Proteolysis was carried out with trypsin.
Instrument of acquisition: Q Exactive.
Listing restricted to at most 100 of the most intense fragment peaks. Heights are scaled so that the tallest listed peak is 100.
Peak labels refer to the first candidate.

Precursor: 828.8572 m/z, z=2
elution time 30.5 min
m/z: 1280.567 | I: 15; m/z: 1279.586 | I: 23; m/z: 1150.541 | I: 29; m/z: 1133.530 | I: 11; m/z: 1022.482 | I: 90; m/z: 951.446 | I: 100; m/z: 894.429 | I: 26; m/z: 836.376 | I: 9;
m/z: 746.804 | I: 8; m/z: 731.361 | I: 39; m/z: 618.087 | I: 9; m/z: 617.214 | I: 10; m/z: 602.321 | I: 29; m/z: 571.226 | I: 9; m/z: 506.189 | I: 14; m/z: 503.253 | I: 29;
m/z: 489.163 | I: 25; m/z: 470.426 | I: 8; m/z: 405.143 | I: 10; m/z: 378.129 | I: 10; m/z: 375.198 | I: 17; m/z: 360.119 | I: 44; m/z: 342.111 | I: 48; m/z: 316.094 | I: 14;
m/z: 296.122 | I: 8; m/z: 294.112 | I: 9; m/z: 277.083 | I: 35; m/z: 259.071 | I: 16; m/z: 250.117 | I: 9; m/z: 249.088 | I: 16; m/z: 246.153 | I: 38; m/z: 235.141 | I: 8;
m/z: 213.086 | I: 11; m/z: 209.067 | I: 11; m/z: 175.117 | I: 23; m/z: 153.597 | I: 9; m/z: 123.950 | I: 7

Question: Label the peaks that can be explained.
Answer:
175.117  y1
213.086  b2-H2O
246.153  y2
249.088  internal-TM[Oxidation]
259.071  internal-M[Oxidation]E-H2O
277.083  internal-M[Oxidation]E
360.119  b3-H2O
375.198  y3
378.129  b3
405.143  internal-M[Oxidation]EQ
489.163  b4-H2O
503.253  y4
506.189  internal-TM[Oxidation]EQ
602.321  y5
617.214  b5-H2O
731.361  y6
894.429  y7
951.446  y8
1022.482  y9
1150.541  y10
1279.586  y11

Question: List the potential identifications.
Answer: ETM[Oxidation]EQAGYEVQEAR
Estimated confidence: high

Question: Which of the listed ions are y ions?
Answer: y1, y2, y3, y4, y5, y6, y7, y8, y9, y10 and y11.

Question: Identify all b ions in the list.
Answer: b3.